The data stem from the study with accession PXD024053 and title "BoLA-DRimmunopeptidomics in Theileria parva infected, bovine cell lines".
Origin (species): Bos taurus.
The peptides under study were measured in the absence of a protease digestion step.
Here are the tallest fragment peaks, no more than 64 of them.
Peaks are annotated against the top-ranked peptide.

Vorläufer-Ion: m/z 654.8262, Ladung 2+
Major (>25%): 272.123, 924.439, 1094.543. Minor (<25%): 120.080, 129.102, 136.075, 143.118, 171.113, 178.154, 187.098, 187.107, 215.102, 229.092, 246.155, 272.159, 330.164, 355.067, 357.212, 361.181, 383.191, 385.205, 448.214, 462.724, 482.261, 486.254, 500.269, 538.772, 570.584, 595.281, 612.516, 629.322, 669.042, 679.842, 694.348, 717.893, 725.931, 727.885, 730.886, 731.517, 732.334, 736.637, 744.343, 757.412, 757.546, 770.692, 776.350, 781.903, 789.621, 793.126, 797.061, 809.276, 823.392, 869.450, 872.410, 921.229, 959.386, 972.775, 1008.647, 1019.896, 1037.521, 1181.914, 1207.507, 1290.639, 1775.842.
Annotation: 924.439 [y8] | 1094.543 [y10] | 272.123 [b3] | 823.392 [y7] | 595.281 [y5] | 187.107 [a2] | 694.348 [y6] | 215.102 [b2] | 357.212 [a4] | 1037.521 [y9] | 448.214 [y4] | 385.205 [b4] | 143.118 [internal GI-28] | 486.254 [b5] | 120.080 [imm. F] | 246.155 [y2] | 538.772 [y10-18^2] | 462.724 [y8^2] | 361.181 [y3] | 171.113 [internal GI] | 330.164 [internal TEV] | 272.159 [internal GIT]
Peptide: DVGITEVFSDRA
Estimated confidence: 0.99
Mods: none | Monoisotopic mass: 1307.6357 Da | Precursor mass error: +1.6 ppm | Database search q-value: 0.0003 | Protein match: Alpha-1-antiproteinase (SERPINA1, P34955) | Residues: 327-338 | Organism: Bos taurus